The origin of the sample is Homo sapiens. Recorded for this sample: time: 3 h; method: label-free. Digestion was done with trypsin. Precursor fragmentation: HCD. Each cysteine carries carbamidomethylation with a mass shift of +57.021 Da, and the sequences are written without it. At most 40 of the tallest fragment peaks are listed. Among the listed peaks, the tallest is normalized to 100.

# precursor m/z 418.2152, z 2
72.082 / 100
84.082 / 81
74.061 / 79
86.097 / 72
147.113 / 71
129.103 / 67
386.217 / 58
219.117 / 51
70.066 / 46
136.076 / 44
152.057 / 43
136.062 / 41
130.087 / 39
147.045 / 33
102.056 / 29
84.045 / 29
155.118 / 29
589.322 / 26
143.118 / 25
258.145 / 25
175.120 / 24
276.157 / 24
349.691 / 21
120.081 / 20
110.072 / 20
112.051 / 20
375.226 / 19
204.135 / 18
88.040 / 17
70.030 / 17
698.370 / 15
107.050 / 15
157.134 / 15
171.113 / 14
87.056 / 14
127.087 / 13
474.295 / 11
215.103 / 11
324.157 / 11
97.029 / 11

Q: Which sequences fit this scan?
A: M(ox)VDVVEK (near certain)

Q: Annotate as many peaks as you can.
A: 72.08 is Imm-V, 84.08 is Imm-K-NH3, 147.11 is y(1), 129.10 is y(1)-H2O, 386.22 is prec-CH4SO²⁺, 219.12 is a(2), 130.09 is y(1)-NH3, 102.06 is Imm-E, 84.05 is Imm-E-H2O, 589.32 is y(5), 258.15 is y(2)-H2O, 276.16 is y(2), 375.23 is y(3), 88.04 is Imm-D, 474.30 is y(4)

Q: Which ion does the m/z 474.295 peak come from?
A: The peak at m/z 474.295 is y(4): the last 4 residues (VVEK), charge 1+.

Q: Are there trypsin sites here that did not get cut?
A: No missed cleavages.